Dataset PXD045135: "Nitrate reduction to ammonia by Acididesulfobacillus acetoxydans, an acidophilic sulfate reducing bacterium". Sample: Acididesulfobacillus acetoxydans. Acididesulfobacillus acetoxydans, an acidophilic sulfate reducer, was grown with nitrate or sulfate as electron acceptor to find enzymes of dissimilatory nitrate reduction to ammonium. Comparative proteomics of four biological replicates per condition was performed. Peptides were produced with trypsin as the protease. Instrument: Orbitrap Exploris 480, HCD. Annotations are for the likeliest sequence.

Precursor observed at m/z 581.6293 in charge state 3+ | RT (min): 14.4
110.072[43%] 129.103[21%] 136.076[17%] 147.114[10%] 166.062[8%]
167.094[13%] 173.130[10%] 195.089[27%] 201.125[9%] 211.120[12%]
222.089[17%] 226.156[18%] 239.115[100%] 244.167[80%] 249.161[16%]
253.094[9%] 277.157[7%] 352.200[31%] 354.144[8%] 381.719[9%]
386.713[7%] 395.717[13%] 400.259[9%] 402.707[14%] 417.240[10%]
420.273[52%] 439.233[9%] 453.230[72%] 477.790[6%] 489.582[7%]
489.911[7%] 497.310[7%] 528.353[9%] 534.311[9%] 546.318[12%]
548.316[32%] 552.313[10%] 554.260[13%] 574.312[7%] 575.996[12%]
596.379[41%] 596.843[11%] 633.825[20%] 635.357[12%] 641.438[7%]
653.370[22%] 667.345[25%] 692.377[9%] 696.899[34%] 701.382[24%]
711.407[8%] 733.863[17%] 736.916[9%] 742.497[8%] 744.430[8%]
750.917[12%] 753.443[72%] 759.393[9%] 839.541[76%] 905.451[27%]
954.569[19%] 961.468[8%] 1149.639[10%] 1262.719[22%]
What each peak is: 574.312: y4; 759.393: y6 +GQ; 633.825: y11++; 733.863: y13++ +AE; 277.157: b2 +YL; 249.161: a2; 110.072: H immonium; 136.076: Y immonium
Best candidate: YLAEHGAELGQHVYR - probable
Monoisotopic mass: 1741.8536 Da
Precursor error: +7.1 ppm
Bonds covered: 4 of 14
Source protein: Adenosylhomocysteinase (ahcY, A0A8S0W2Z2)
Protein's organism: Acididesulfobacillus acetoxydans
Neutral mass: 1741.866 Da
Residues whose order the peaks leave open: Y1-L2, A3-E4, H5-L9, G10-Q11, H12-R15
Likely co-fragmented peptide: THLSLTHDPTLKGVPK (3+, m/z 582.00): 147.114: y1; 239.115: b2; 244.167: y2; 352.200: b3; 400.259: y4; 439.233: b4; 528.353: y5; 552.313: b5; 641.438: y6; 839.541: y8; 905.451: b8; 954.569: y9